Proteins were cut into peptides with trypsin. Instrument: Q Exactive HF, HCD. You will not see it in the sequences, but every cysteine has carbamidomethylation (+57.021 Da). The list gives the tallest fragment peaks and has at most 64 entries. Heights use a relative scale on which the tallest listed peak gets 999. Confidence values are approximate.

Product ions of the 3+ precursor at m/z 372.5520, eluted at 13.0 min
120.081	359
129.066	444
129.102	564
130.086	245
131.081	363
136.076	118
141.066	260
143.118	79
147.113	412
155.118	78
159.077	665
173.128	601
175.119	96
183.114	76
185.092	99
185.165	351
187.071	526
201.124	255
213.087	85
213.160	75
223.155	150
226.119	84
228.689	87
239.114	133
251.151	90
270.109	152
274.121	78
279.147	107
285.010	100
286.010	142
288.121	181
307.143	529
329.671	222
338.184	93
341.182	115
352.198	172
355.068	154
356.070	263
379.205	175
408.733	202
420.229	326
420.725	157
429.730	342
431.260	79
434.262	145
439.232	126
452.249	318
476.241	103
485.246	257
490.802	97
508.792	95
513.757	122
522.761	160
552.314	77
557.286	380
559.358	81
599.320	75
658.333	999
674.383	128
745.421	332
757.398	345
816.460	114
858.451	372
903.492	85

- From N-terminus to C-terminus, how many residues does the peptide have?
  The peptide has 11 residues.

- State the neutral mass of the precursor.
  Multiplying (m/z − 1.00728) by 3 gives a neutral mass of 1114.634 Da.

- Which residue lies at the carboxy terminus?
  It is lysine (K).

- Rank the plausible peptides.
  VLSAADKANVK (firm, 99%)

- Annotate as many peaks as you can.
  {"129.102": "y1-H2O+", "130.086": "y1-NH3+", "147.113": "y1+", "185.165": "a2+", "213.160": "b2+", "408.733": "y8++", "431.260": "y4+", "452.249": "y9++", "508.792": "y10++", "559.358": "y5+", "674.383": "y6+", "745.421": "y7+", "816.460": "y8+", "903.492": "y9+"}

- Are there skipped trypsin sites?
  1, namely after K7.

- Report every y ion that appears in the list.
  y1, y4, y5, y6, y7, y8, y9 and y10.